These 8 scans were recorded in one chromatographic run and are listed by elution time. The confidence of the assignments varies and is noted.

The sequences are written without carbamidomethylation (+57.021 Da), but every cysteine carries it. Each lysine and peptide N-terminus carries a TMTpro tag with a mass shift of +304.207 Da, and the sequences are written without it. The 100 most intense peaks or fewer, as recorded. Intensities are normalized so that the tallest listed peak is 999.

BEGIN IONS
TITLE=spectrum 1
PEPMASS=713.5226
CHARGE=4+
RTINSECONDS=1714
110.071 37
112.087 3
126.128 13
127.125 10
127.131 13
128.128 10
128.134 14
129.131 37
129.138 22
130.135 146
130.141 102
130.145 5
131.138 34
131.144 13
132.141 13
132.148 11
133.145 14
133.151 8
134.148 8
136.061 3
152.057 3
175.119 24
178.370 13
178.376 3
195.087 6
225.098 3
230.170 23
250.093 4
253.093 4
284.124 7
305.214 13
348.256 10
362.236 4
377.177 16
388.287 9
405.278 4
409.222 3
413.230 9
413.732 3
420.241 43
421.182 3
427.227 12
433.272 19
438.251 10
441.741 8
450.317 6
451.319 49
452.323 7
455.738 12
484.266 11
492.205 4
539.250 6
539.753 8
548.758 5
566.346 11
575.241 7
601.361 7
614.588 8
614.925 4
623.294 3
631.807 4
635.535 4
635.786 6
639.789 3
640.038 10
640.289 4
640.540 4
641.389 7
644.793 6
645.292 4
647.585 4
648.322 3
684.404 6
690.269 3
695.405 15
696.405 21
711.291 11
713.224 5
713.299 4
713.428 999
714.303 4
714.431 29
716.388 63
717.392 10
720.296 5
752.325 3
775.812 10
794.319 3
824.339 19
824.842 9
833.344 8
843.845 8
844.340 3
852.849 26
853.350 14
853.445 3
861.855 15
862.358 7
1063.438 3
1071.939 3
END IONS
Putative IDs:
  GAPADHGPEGS(ph)GGERHS(ph)DT(ph)DSDR (90%)
Peak annotations:
130.135,reporter ion
130.141,reporter ion
716.388,b5+
129.131,reporter ion
110.071,H immonium
131.138,reporter ion
175.119,y1+
129.138,reporter ion
433.272,b2+
377.177,y3+
128.134,reporter ion
133.145,reporter ion
132.141,reporter ion
305.214,cleaved tag
126.128,reporter ion
131.144,reporter ion
127.131,reporter ion
427.227,b6++
455.738,b7++
132.148,reporter ion
128.128,reporter ion
717.392,b5+ isotope
127.125,reporter ion
134.148,reporter ion
133.151,reporter ion
575.241,y5-H3PO4+
601.361,b4+
284.124,PAD internal
130.145,reporter ion
631.807,b11-H3PO4++
405.278,a2+
362.236,b1+
492.205,y4+
112.087,R-NH3 immonium
853.445,b6+
421.182,PADH internal
690.269,y6-H3PO4+

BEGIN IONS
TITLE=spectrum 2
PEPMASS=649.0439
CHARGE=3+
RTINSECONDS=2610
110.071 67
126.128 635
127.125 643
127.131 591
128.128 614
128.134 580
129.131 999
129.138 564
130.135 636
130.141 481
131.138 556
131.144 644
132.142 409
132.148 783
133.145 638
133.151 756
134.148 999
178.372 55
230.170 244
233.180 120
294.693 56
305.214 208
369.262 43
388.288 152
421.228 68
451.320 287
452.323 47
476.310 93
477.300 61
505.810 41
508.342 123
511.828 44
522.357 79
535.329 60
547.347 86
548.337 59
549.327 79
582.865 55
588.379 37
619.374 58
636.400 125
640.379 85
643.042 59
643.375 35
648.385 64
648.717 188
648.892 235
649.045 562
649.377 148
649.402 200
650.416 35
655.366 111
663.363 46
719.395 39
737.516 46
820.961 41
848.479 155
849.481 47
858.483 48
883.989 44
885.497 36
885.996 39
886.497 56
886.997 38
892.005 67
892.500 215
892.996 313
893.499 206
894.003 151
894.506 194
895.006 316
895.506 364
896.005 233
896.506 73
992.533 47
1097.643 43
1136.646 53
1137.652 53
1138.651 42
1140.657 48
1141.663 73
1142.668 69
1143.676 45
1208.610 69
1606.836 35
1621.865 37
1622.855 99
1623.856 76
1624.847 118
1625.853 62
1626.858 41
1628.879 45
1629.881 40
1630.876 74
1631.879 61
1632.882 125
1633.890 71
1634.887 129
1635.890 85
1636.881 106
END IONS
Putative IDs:
  KSEGSPN(deam)QGK (99%)
Peak annotations:
129.131,reporter ion
134.148,reporter ion
132.148,reporter ion
133.151,reporter ion
131.144,reporter ion
127.125,reporter ion
133.145,reporter ion
130.135,reporter ion
126.128,reporter ion
128.128,reporter ion
127.131,reporter ion
128.134,reporter ion
129.138,reporter ion
649.045,parent+++
131.138,reporter ion
130.141,reporter ion
132.142,reporter ion
451.320,y1+
305.214,cleaved tag
848.479,y5+
649.377,parent+++ isotope
636.400,y3+
508.342,y2+
655.366,b7++
549.327,b5++
1208.610,y9+
477.300,b3++
643.042,parent-H2O+++
619.374,y3-NH3+
452.323,y1+ isotope
992.533,y7+
849.481,y5+ isotope
737.516,b1+
1097.643,b5+
369.262,b1++
505.810,b4++
719.395,b8++
643.375,parent-H2O+++ isotope

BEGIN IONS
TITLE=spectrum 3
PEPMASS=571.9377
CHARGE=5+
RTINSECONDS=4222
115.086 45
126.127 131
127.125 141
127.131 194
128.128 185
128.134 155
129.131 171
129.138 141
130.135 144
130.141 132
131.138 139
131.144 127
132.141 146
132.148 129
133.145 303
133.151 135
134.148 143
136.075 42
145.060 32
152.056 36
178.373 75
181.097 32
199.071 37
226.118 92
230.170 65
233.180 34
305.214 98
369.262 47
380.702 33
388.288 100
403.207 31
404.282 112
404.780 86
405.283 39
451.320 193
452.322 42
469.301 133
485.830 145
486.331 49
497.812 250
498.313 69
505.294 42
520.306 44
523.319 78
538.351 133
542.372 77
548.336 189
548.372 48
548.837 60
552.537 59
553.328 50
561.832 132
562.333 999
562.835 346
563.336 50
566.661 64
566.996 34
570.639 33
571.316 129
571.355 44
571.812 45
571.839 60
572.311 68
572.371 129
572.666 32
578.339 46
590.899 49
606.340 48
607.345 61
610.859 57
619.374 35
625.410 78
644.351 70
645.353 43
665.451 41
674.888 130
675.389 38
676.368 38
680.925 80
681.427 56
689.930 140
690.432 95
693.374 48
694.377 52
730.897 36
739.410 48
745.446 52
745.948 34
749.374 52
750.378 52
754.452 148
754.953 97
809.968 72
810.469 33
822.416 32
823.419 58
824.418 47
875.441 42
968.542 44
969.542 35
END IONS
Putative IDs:
  KAEGEPQEES(-h2o)PLKSK (90%)
Peak annotations:
562.333,b5++
562.835,b5++ isotope
133.145,reporter ion
497.812,b4++
127.131,reporter ion
451.320,y1+
128.128,reporter ion
129.131,reporter ion
128.134,reporter ion
754.452,y8++
132.141,reporter ion
485.830,y3++
130.135,reporter ion
134.148,reporter ion
127.125,reporter ion
129.138,reporter ion
689.930,y7++
131.138,reporter ion
133.151,reporter ion
469.301,b3++
538.351,y2+
130.141,reporter ion
126.127,reporter ion
674.888,b7++
132.148,reporter ion
131.144,reporter ion
305.214,cleaved tag
754.953,y8++ isotope
690.432,y7++ isotope
226.118,PQ internal
680.925,y7-H2O++
625.410,y6++
542.372,y4++
809.968,y9-NH3++
498.313,b4++ isotope
610.859,b6++
681.427,y7-H2O++ isotope
745.446,y8-H2O++
563.336,b5++ 2nd isotope
553.328,b5-H2O++
486.331,y3++ isotope
590.899,y5++
739.410,b8++
369.262,b1++
578.339,y10+++
452.322,y1+ isotope
675.389,b7++ isotope
199.071,ES(-h2o) internal
730.897,b8-NH3++
745.948,y8-H2O++ isotope
810.469,y9-NH3++ isotope

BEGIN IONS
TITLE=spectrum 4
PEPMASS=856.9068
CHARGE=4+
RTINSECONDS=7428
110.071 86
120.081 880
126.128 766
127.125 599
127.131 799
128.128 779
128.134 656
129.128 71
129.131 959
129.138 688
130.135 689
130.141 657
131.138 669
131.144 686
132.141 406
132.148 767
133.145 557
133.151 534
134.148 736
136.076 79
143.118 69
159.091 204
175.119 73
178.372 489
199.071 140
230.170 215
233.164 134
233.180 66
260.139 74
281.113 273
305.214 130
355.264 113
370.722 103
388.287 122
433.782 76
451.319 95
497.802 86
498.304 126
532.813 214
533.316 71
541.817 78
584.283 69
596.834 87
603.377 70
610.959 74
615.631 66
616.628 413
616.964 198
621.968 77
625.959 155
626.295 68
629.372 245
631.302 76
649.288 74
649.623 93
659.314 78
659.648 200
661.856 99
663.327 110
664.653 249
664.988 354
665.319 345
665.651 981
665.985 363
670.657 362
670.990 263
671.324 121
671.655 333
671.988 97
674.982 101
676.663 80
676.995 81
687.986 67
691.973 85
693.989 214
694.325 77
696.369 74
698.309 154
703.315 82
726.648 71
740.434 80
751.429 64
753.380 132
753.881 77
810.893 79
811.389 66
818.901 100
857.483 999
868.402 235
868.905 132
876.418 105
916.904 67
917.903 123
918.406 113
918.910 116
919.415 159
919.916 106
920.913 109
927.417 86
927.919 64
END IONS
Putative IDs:
  AVQHLQTIS(ph)N(deam)LSENQASEEEDELGELR (20%)
  AVQHLQTIS(ph)NLSEN(deam)QASEEEDELGELR (10%)
Peak annotations (best match):
129.131,reporter ion
127.131,reporter ion
128.128,reporter ion
132.148,reporter ion
126.128,reporter ion
134.148,reporter ion
130.135,reporter ion
129.138,reporter ion
131.144,reporter ion
131.138,reporter ion
130.141,reporter ion
128.134,reporter ion
127.125,reporter ion
133.145,reporter ion
133.151,reporter ion
132.141,reporter ion
532.813,b7-H2O++
919.415,y16++ 3rd isotope
305.214,cleaved tag
917.903,y16++
918.910,y16++ 2nd isotope
918.406,y16++ isotope
370.722,b4++
110.071,H immonium
740.434,b4+
541.817,b7++
175.119,y1+
129.128,reporter ion
533.316,b7-H2O++ isotope
603.377,b3+

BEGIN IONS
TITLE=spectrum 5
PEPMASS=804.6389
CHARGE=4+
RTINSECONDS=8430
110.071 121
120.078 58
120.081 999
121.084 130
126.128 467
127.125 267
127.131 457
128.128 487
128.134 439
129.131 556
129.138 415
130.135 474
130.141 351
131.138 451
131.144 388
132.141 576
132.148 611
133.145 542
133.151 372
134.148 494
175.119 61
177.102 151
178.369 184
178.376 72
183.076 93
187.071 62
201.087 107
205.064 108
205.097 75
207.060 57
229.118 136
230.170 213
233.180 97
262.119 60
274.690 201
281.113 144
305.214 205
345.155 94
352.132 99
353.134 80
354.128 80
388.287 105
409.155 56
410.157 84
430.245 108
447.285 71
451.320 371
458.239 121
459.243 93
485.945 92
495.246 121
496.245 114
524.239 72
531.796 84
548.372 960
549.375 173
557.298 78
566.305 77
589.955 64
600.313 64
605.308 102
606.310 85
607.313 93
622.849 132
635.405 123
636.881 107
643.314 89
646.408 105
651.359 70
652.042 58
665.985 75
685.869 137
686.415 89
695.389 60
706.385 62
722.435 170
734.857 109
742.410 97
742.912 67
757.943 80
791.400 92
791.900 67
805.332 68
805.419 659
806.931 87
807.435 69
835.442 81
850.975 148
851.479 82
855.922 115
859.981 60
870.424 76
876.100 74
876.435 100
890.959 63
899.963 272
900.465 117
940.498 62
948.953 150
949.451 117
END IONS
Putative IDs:
  SS(ph)KAS(ph)LGS(ph)LEGEVEAEASSPK (90%)
  S(ph)SKAS(ph)LGS(ph)LEGEVEAEASSPK (10%)
Peak annotations (best match):
548.372,y2+
132.148,reporter ion
132.141,reporter ion
129.131,reporter ion
133.145,reporter ion
134.148,reporter ion
128.128,reporter ion
130.135,reporter ion
126.128,reporter ion
127.131,reporter ion
131.138,reporter ion
128.134,reporter ion
129.138,reporter ion
131.144,reporter ion
133.151,reporter ion
451.320,y1+
130.141,reporter ion
127.125,reporter ion
305.214,cleaved tag
274.690,y2++
549.375,y2+ isotope
722.435,y4+
948.953,b12-H3PO4++
622.849,b6-H3PO4++
635.405,y3+
949.451,b12-H3PO4++ isotope
855.922,b10-H3PO4++
734.857,b8-H3PO4++
791.400,b9-H3PO4++
531.796,b4++
566.305,b5-H3PO4++
447.285,b3-H3PO4++
651.359,b7-H3PO4++
791.900,b9-H3PO4++ isotope

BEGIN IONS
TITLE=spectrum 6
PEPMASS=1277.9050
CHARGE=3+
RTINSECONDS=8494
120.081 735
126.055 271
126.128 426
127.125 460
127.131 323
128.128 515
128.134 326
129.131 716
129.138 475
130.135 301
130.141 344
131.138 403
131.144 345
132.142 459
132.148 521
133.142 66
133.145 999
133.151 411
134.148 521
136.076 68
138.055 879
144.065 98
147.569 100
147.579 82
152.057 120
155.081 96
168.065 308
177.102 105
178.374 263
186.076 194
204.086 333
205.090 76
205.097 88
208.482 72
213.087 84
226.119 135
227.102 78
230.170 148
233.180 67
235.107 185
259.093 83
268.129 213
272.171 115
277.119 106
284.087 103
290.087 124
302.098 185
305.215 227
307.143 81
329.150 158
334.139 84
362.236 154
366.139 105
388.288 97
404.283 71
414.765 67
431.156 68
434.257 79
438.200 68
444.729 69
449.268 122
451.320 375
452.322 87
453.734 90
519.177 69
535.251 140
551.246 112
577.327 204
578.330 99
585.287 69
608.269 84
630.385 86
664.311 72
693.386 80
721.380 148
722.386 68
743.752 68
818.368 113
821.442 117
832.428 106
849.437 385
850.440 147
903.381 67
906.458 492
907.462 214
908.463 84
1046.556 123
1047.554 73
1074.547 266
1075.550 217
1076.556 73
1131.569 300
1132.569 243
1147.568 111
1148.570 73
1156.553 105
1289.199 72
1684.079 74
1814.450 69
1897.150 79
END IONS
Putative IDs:
  GSQGSQGPAGPPGPPGPPGPPGVS(ph)GGGYDFGFEGDFY (65%)
  GSQGSQGPAGPPGPPGPPGPPGVSGGGY(ph)DFGFEGDFY (20%)
  GSQGSQGPAGPPGPPGPPGPPGVSGGGYDFGFEGDFY(ph) (5%)
Peak annotations (best match):
133.145,reporter ion
120.081,F immonium
129.131,reporter ion
132.148,reporter ion
134.148,reporter ion
128.128,reporter ion
906.458,b7+
129.138,reporter ion
127.125,reporter ion
132.142,reporter ion
126.128,reporter ion
133.151,reporter ion
131.138,reporter ion
849.437,b6+
131.144,reporter ion
130.141,reporter ion
128.134,reporter ion
127.131,reporter ion
130.135,reporter ion
1131.569,b10+
1074.547,b9+
1132.569,b10+ isotope
305.215,cleaved tag
1075.550,b9+ isotope
907.462,b7+ isotope
577.327,b3+
302.098,EGD internal
329.150,y2+
362.236,b1+
721.380,b5+
850.440,b6+ isotope
226.119,GPA internal
1046.556,a9+
449.268,b2+
821.442,a6+
284.087,EGD-H2O internal
578.330,b3+ isotope
334.139,GFE internal
908.463,b7+ 2nd isotope
693.386,a5+
1047.554,a9+ isotope
1076.556,b9+ 2nd isotope
722.386,b5+ isotope
136.076,Y immonium
133.142,reporter ion

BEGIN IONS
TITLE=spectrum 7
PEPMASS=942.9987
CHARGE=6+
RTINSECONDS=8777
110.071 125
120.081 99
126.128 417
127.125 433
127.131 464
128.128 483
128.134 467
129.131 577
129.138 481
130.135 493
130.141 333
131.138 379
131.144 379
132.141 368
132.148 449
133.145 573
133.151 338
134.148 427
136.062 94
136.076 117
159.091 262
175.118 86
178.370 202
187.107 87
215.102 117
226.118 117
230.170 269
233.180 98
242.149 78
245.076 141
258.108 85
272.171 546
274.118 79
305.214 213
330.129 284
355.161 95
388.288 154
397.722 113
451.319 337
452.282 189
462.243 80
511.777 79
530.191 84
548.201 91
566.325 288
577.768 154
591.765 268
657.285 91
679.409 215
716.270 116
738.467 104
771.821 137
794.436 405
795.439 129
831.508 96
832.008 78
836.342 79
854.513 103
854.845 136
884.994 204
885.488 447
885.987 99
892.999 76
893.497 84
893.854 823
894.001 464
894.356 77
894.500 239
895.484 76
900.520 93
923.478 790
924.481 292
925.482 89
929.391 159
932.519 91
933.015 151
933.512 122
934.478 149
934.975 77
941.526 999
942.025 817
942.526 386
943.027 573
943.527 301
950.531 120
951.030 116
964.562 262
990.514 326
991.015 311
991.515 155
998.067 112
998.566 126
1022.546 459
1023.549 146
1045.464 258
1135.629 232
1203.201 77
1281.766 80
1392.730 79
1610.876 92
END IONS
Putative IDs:
  FNIDEVLQEWEAEHGKDETNGPANQKPVKS(ph)PESSIK as its M+1 isotope (90%)
Peak annotations:
923.478,b5+
129.131,reporter ion
133.145,reporter ion
130.135,reporter ion
128.128,reporter ion
129.138,reporter ion
128.134,reporter ion
127.131,reporter ion
1022.546,b6+
132.148,reporter ion
127.125,reporter ion
134.148,reporter ion
126.128,reporter ion
794.436,b4+
131.144,reporter ion
131.138,reporter ion
132.141,reporter ion
133.151,reporter ion
451.319,y1+
130.141,reporter ion
924.481,b5+ isotope
566.325,b2+
330.129,EAE internal
159.091,W immonium
964.562,y6+
1135.629,b7+
679.409,b3+
305.214,cleaved tag
452.282,b1+
1023.549,b6+ isotope
795.439,b4+ isotope
110.071,H immonium
226.118,GPA internal
738.467,y4+
120.081,F immonium
831.508,y10-H3PO4++
925.482,b5+ 2nd isotope
1392.730,b9+
832.008,y10-H3PO4++ isotope
895.484,a5+

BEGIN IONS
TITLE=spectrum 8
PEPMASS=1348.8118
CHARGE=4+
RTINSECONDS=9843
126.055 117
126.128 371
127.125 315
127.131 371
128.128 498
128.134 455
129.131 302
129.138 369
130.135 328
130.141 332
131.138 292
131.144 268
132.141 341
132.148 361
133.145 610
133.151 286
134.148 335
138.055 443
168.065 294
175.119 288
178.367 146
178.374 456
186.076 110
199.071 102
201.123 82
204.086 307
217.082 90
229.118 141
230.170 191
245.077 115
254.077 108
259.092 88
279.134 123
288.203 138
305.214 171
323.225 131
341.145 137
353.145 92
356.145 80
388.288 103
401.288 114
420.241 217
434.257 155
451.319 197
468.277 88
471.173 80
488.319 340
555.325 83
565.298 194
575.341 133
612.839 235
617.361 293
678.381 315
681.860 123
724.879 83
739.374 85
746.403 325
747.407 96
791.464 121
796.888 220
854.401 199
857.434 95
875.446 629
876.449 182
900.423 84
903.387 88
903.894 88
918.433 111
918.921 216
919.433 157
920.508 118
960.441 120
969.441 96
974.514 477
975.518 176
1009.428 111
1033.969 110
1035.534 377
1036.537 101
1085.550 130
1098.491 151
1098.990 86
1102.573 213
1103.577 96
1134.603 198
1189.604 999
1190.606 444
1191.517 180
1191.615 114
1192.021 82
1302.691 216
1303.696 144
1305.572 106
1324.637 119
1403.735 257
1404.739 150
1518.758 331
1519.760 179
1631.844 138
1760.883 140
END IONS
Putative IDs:
  DKQEDS(ph)S(ph)DDDETEEGEVEDENS(ph)SDVELDTLSQVEEESLLR (50%)
  DKQEDS(ph)S(ph)DDDETEEGEVEDENSS(ph)DVELDTLSQVEEESLLR (50%)
Peak annotations (best match):
1189.604,y10+
875.446,y7+
133.145,reporter ion
128.128,reporter ion
974.514,y8+
128.134,reporter ion
1190.606,y10+ isotope
126.128,reporter ion
127.131,reporter ion
129.138,reporter ion
132.148,reporter ion
132.141,reporter ion
488.319,y4+
134.148,reporter ion
130.141,reporter ion
1518.758,y13+
130.135,reporter ion
746.403,y6+
127.125,reporter ion
129.131,reporter ion
617.361,y5+
131.138,reporter ion
175.119,y1+
133.151,reporter ion
131.144,reporter ion
1403.735,y12+
612.839,b5++
420.241,b1+
1302.691,y11+
1102.573,y9+
876.449,y7+ isotope
1519.760,y13+ isotope
975.518,y8+ isotope
305.214,cleaved tag
1404.739,y12+ isotope
1303.696,y11+ isotope
229.118,EV internal
1760.883,y15+
288.203,y2+
1631.844,y14+
1085.550,y9-NH3+
245.077,ED internal
401.288,y3+
1191.615,y10+ 2nd isotope
199.071,DT-H2O internal
747.407,y6+ isotope
1103.577,y9+ isotope
857.434,y7-H2O+
217.082,DT internal
259.092,EE internal
903.387,b10-H3PO4++
903.894,b10-H3PO4++ isotope
555.325,b4++
201.123,LS internal

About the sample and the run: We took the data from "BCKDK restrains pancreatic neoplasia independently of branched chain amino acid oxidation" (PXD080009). organism=Mus musculus. Digestion was done with trypsin. The measurements used Orbitrap Fusion Lumos as the mass spectrometer and HCD for fragmentation.